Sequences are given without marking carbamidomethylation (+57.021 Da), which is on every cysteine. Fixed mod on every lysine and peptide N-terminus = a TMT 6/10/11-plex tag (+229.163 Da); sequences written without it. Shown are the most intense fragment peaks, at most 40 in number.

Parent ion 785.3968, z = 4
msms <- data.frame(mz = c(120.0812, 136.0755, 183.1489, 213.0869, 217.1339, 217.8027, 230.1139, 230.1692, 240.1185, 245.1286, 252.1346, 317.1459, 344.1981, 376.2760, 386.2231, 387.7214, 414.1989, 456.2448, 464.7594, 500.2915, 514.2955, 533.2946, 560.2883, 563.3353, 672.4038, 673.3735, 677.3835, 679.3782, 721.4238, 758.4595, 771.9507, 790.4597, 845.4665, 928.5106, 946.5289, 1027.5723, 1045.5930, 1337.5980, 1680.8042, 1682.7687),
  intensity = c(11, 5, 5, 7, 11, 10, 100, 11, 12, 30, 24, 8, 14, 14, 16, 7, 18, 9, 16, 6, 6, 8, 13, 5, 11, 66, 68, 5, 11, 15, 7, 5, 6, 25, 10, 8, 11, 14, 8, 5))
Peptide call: IGYNPATVPFVPISGWHGDNMLEPSPN (prob. 0.90)
Modifications: only the fixed ones
Theoretical neutral mass: 3137.5483 Da
Mass error: +3.1 ppm
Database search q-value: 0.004
Specificity: one end was not made by the enzyme
Order taken from the database: I1-Y3, P5-A6, P9-E23, P26-N27
What each peak is:
imm. F	120.08
imm. Y	136.08
y2-17	213.09
internal PF-28	217.13
y2	230.11
tag ion	230.17
internal PF	245.13
y3	317.15
internal VPF	344.20
y4	414.20
b3	563.34
b4	677.38
b6	845.47
b7-18	928.51
b7	946.53
b8-18	1027.57
b8	1045.59

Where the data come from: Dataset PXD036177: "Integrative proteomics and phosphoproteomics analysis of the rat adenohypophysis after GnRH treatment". Species of origin: Rattus norvegicus. Experimental condition: material: adenohypophysis; multiplexed conditions: negative control and GnRH (gonadorelin) treated. Cleavage enzyme: trypsin. Instrument: Q Exactive HF, HCD.